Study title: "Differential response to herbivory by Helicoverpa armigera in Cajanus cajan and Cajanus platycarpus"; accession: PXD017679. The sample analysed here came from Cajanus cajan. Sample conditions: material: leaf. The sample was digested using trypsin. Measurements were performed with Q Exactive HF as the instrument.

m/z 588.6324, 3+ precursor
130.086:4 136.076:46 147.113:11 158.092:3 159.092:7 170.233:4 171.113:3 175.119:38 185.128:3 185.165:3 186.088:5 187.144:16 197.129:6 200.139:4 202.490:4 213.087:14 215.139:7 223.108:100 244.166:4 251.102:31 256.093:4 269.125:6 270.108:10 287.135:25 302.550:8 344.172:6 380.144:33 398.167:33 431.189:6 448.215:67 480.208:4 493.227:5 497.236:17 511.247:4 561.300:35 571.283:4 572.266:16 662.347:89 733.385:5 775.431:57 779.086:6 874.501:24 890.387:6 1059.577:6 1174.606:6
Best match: SYELPDGQVITIGSER (99%)
PTMs: none
Chemical formula: C76H122N20O28
Calculated mass: 1762.8737 Da
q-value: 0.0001
From protein: Actin-101 family (KK1_017682, A0A151T7V4)
Position in protein: 223-238
Neutral mass: 1762.875 Da
Order not shown by the fragments: S1-Y2, G7-Q8, G13-E15
Explained peaks:
130.086 4 ?
136.076 46 imm Y
147.113 11 ?
158.092 3 y1-NH3
159.092 7 ?
170.233 4 ?
171.113 3 internal-IG
175.119 38 y1
185.128 3 ?
185.165 3 ?
186.088 5 internal-GQ
187.144 16 internal-IT-CO
197.129 6 internal-IT-H2O
200.139 4 ?
202.490 4 ?
213.087 14 internal-PD
215.139 7 internal-IT
223.108 100 a2
244.166 4 ?
251.102 31 b2
256.093 4 ?
269.125 6 ?
270.108 10 internal-PDG
287.135 25 y2-NH3
302.550 8 ?
344.172 6 ?
380.144 33 b3
398.167 33 internal-PDGQ
431.189 6 y4-NH3
448.215 67 y4
480.208 4 ?
493.227 5 b4
497.236 17 internal-PDGQV
511.247 4 ?
561.300 35 y5
571.283 4 ?
572.266 16 b5-H2O
662.347 89 y6
733.385 5 ?
775.431 57 y7
779.086 6 ?
874.501 24 y8
890.387 6 b8
1059.577 6 y10
1174.606 6 y11